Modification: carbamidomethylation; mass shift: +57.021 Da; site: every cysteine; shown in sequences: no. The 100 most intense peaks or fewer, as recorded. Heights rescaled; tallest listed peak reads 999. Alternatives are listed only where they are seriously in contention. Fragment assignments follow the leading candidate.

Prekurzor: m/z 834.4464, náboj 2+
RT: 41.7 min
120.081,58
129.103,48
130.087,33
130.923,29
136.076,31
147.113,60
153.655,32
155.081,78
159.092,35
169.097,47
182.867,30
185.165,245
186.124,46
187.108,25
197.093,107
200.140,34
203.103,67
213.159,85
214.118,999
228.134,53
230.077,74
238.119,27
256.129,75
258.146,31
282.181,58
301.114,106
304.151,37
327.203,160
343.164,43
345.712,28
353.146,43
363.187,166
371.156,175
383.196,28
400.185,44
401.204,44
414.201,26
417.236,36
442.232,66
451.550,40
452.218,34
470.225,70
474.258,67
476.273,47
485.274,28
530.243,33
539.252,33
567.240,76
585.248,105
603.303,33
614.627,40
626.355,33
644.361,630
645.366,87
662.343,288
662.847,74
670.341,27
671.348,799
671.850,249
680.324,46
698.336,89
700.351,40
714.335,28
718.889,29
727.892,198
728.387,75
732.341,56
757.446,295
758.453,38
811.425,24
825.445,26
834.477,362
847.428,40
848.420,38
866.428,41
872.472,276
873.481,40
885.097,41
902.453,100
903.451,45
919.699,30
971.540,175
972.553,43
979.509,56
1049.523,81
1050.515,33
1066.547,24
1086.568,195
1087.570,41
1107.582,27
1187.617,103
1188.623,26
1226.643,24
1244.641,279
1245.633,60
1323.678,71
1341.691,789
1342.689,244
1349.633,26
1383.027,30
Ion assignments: 147.113 y(1) +K, 363.187 y(3) +SE, 476.273 y(4) +L, 644.361 y(6) +PA, 757.446 y(7) +L, 872.472 y(8) +D, 971.540 y(9) +V, 1086.568 y(10) +D, 1187.617 y(11) +T, 1244.641 y(12) +G, 1341.691 y(13) +P, 671.348 y(13) 2+, 727.892 y(14) 2+ +L, 214.118 b(2) +VN, 327.203 b(3) +L, 129.103 y(1)-H2O, 130.087 y(1)-NH3, 258.146 y(2)-H2O, 626.355 y(6)-H2O, 1323.678 y(13)-H2O, 662.343 y(13)-H2O 2+, 718.889 y(14)-H2O 2+, 197.093 b(2)-NH3, 680.324 b(7)-NH3, 186.124 a(2), 825.445 precursor-H2O 2+, 155.081 internal PG, 169.097 internal PA, 200.140 internal NL-CO, 228.134 internal NL, 238.119 internal PGT-H2O, 256.129 internal PGT, 282.181 internal LPA, 371.156 internal PGTD, 401.204 internal ALSE, 470.225 internal PGTDV, 585.248 internal PGTDVD, 645.366 y(6) isotope, 662.847 y(13)-H2O 2+ isotope, 671.850 y(13) 2+ isotope, 728.387 y(14) 2+ isotope, 758.453 y(7) isotope, 873.481 y(8) isotope, 1087.570 y(10) isotope, 1188.623 y(11) isotope, 1245.633 y(12) isotope, 1342.689 y(13) isotope
Candidates:
  VNLPGTDVDLPALSEK, confident
Mass error: +0.3 ppm; Explained intensity: 73%; Source protein: Pyruvate kinase 1 (CDC19, P00549); Protein positions: 179-194; Species: Saccharomyces cerevisiae; Observed mass: 1666.878 Da; Peptide ends: one end was not made by the enzyme; Residues whose order the peaks leave open: V1-N2, P11-A12, S14-E15

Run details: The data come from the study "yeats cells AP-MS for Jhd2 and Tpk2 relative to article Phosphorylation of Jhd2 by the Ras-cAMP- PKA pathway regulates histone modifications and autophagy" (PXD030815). Derived from Saccharomyces cerevisiae. Recorded for this sample: material: affinity-purified protein complexes from cell lysate; medium: YPD rich medium; time: grown to OD600 1.0; extract: anti-FLAG or IgG bead affinity purification, on-bead trypsin digest. Protein cleavage by trypsin. Instrument: Q Exactive HF; fragmentation: HCD.